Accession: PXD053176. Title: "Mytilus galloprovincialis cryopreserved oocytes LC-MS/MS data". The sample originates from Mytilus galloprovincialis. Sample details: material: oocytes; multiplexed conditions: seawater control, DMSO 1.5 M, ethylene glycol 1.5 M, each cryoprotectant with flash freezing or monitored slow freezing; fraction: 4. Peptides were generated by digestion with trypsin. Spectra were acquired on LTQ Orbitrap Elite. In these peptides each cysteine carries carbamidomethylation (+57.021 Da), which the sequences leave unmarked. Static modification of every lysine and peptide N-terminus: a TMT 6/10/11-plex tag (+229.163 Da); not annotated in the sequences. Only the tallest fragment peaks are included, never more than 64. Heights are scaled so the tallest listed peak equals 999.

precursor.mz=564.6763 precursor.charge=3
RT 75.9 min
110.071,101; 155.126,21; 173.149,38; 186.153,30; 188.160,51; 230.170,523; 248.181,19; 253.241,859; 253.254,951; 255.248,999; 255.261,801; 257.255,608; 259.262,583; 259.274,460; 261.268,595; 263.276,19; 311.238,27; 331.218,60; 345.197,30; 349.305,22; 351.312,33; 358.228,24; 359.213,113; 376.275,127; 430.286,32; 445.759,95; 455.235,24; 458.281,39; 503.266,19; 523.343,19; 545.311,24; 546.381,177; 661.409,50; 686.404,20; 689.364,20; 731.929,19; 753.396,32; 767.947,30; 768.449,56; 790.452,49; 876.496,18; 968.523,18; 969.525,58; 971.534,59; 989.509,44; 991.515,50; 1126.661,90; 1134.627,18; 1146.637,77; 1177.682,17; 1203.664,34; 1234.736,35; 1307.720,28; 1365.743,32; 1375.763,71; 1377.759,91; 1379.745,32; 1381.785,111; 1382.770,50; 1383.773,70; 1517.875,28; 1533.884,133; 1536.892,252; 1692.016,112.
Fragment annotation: 376.275 [y1 +K], 546.381 [y3 +GL], 661.409 [y4 +D], 790.452 [y5 +E], 1234.736 [y7 +SK], 359.213 [b1 +E], 458.281 [b2 +V], 545.311 [b3 +S], 1146.637 [b6 +KED], 1203.664 [b7 +G], 331.218 [a1], 430.286 [a2], 1692.016 [p], 230.170 [tag ion]
Peptide matches:
1) EVSKEDGLK	0.90
Calculated mass: 1691.0074 Da | Mass error: -0.2 ppm | Matched intensity: 16% | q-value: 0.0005 | Order not shown by the fragments: none